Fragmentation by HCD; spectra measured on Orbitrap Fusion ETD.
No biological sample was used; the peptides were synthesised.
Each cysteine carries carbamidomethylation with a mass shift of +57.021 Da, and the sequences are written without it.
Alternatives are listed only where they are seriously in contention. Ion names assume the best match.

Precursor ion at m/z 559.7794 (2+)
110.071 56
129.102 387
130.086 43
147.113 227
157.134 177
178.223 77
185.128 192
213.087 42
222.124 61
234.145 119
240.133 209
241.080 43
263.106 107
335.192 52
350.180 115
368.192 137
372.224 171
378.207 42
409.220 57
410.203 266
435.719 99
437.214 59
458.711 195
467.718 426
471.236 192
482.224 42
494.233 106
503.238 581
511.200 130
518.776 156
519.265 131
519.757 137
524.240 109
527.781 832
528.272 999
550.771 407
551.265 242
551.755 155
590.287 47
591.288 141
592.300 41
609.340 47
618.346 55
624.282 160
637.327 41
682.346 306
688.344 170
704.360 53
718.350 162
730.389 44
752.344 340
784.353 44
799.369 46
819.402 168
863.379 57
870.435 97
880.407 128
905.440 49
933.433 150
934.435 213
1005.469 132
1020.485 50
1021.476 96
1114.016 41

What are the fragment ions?
147.113: y1 | 234.145: y2 | 335.192: y3 | 482.224: y4 | 682.346: y6 | 819.402: y7 | 410.203: y7 2+ | 934.435: y8 | 467.718: y8 2+ | 1005.469: y9 | 503.238: y9 2+ | 185.128: b2 | 437.214: b4 | 524.240: b5 | 637.327: b6 | 784.353: b7 | 129.102: y1-H2O | 130.086: y1-NH3 | 618.346: y6-CH4SO | 378.207: y7-CH4SO 2+ | 870.435: y8-CH4SO | 435.719: y8-CH4SO 2+ | 458.711: y8-H2O 2+ | 471.236: y9-CH4SO 2+ | 494.233: y9-H2O 2+ | 157.134: a2 | 409.220: a4 | 609.340: a6 | 527.781: precursor-CH4SO 2+ | 550.771: precursor-H2O 2+ | 551.265: precursor-NH3 2+ | 110.071: imm H

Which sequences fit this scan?
IADHSLM[Oxidation]TSK, 99%

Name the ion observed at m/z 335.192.
m/z 335.192 is due to y3, that is, the last 3 residues (TSK), charge 1+.

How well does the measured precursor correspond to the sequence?
The error is +0.4 ppm, given a calculated m/z of 559.7792.

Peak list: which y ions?
y1, y2, y3, y4, y6, y7, y8 and y9.

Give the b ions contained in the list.
b2, b4, b5, b6 and b7.